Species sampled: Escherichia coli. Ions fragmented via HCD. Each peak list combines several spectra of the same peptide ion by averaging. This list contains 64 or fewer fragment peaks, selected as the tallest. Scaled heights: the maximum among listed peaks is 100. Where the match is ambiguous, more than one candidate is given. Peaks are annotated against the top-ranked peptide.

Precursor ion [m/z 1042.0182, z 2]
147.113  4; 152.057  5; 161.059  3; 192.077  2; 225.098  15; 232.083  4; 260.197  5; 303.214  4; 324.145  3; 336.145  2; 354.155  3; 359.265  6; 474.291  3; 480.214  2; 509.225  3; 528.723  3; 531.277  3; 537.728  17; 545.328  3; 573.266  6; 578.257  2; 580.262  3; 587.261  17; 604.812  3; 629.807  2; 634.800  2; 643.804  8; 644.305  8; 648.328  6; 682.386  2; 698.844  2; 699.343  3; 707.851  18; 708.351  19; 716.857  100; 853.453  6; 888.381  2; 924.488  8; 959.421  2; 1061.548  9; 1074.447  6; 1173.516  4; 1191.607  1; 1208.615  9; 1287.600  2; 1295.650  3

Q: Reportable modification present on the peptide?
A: No, there is none to report.

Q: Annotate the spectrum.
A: 147.113 (y1 +K), 260.197 (y2 +L), 359.265 (y3 +V), 474.291 (y4 +D), 545.328 (y5 +A), 682.386 (y6 +H), 853.453 (y8 +GN), 924.488 (y9 +A), 1061.548 (y10 +H), 531.277 (y10²⁺), 1208.615 (y11 +F), 604.812 (y11²⁺), 1295.650 (y12 +S), 648.328 (y12²⁺), 716.857 (y13²⁺ +H), 1287.600 (b11), 644.305 (b11²⁺), 707.851 (y13-H2O²⁺), 225.098 (HS internal), 509.225 (HSFH internal), 708.351 (y13-H2O²⁺ isotope)

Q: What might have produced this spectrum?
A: MLSYRHSFHAGNHADVLK
Assignment confidence: confident

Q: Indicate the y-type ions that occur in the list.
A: y1, y2, y3, y4, y5, y6, y8, y9, y10, y11, y12 and y13.

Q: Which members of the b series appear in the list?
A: b11.

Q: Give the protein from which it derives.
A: Ribosomal RNA large subunit methyltransferase J (rlmJ, P37634), residues 1 to 18.